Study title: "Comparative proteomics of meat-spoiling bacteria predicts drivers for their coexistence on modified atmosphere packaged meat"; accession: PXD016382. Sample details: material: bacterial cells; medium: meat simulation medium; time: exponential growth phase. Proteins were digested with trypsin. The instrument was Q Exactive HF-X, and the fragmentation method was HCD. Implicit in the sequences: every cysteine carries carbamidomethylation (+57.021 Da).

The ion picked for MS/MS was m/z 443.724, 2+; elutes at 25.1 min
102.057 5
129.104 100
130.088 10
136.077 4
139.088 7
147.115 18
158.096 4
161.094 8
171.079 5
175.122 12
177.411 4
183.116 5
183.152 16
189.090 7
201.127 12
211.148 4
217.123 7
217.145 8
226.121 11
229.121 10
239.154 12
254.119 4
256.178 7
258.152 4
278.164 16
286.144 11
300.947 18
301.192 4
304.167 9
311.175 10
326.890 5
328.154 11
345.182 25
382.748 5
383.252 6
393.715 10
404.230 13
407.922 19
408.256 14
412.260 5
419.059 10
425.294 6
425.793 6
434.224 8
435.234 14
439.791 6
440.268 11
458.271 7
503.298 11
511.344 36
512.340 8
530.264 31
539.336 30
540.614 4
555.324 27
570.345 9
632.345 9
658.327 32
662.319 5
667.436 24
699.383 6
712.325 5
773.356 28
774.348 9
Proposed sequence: IDGAPEER (prob. 0.98)
Modifications: none
Intensity explained: 20%
Species: Brochothrix thermosphacta
Marked peaks:
m/z 102.057: imm E
m/z 158.096: y1-NH3+
m/z 175.122: y1+
m/z 201.127: a2+
m/z 229.121: b2+
m/z 258.152: a3+
m/z 286.144: b3+
m/z 304.167: y2+
m/z 530.264: y4+
m/z 658.327: y6+
m/z 712.325: b7+
m/z 773.356: y7+